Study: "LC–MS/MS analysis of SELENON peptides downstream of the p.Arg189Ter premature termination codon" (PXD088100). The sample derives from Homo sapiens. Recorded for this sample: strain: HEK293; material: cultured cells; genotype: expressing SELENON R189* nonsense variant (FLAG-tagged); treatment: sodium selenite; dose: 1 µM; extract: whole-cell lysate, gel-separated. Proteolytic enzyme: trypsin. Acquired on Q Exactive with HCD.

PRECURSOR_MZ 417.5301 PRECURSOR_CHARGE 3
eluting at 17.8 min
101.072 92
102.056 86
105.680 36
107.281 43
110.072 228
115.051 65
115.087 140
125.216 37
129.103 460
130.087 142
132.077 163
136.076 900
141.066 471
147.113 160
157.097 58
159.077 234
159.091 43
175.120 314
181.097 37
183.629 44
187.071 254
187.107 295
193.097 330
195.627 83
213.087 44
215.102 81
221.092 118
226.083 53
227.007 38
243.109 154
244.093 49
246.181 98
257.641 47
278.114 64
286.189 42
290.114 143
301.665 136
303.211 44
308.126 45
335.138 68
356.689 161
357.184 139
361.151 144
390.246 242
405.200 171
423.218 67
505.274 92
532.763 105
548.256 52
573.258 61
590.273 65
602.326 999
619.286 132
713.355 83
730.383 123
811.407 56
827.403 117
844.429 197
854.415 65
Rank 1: ADGYNQPDSKR
ID confidence: 0.99
Modifications: none
Molecular formula: C51H79N17O20
Calculated monoisotopic mass: 1249.5687 Da
Precursor mass error: -0.2 ppm
Cleavages seen: 10 of 10
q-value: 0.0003
Precursor neutral mass: 1249.568 Da
Residues whose order the peaks leave open: none
Annotation:
| m/z | ion |
|---|---|
| 101.072 | imm(Q) |
| 136.076 | imm(Y) |
| 159.077 | a2 |
| 175.120 | y1 |
| 187.071 | b2 |
| 193.097 | internal GY-CO |
| 195.627 | y3^2+ |
| 213.087 | internal PD |
| 221.092 | internal GY |
| 226.083 | b3-H2O |
| 243.109 | internal NQ |
| 244.093 | b3 |
| 278.114 | internal YN |
| 286.189 | y2-NH3 |
| 301.665 | y5^2+ |
| 303.211 | y2 |
| 335.138 | internal GYN |
| 356.689 | y6-H2O^2+ |
| 357.184 | y6-NH3^2+ |
| 390.246 | y3 |
| 505.274 | y4 |
| 532.763 | y9^2+ |
| 590.273 | y10^2+ |
| 602.326 | y5 |
| 713.355 | y6-NH3 |
| 730.383 | y6 |
| 827.403 | y7-NH3 |
| 844.429 | y7 |